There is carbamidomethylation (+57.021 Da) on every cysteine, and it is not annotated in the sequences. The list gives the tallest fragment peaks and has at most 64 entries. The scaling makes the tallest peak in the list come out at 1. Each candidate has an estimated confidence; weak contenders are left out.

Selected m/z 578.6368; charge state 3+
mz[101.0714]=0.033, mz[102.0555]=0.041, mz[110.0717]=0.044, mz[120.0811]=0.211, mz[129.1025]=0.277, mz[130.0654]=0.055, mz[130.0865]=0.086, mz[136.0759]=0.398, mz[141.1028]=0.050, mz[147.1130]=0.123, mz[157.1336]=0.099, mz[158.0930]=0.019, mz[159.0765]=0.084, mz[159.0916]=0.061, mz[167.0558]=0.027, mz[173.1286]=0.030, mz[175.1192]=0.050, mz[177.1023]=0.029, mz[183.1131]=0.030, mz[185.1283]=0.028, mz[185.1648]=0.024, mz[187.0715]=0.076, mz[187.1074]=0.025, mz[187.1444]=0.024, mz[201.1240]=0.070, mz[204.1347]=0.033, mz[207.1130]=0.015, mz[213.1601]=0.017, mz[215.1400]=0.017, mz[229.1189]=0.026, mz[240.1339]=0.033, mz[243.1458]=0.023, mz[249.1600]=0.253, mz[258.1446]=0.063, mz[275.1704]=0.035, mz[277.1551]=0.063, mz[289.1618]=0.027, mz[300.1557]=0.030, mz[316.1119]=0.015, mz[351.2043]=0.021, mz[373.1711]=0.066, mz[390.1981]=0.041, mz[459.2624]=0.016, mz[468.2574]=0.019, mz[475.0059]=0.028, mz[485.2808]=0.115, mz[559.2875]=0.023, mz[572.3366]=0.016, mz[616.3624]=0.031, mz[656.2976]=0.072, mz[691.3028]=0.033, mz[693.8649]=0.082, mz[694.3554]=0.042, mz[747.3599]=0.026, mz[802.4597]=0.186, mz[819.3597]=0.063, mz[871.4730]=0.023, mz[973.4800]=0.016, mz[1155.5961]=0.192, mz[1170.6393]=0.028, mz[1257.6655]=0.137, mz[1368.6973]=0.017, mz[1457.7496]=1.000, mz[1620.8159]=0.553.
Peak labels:
175.1192 → y1 +R
289.1618 → y3 +GG
485.2808 → y5 +PV
243.1458 → y5(2+)
802.4597 → y8 +GFL
1170.6393 → y11 +PRN[+0.9840]
1257.6655 → y12 +S
693.8649 → y13(2+) +E
1457.7496 → y14 +A
1620.8159 → y15 +Y
277.1551 → b2 +IY
158.0930 → y1-NH3
468.2574 → y5-NH3
1368.6973 → y13-H2O
249.1600 → a2
102.0555 → imm. E
120.0811 → imm. F
136.0759 → imm. Y
Leading candidate: IYAESPRN[+0.9840]GFLPVGGR 98%
Mods: deamidation on N8
Error: -0.6 ppm
Explained intensity: 59%
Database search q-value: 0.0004
Protein's organism: Trypanosoma brucei
Precursor neutral mass: 1732.889 Da

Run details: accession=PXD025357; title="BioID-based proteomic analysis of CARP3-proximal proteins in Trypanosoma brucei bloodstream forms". The analysed material came from Trypanosoma brucei. The study asks which proteins lie close to the flagellar tip protein CARP3, which is needed for social motility and tsetse fly salivary gland colonization in Trypanosoma brucei. Recorded for this sample: material: cells; time: bloodstream form. The proteins underwent trypsin digestion. What were the spectra measured on? Q Exactive. These are deconvoluted peaks, so an ion of higher charge, the precursor included, can appear at its 1+ m/z.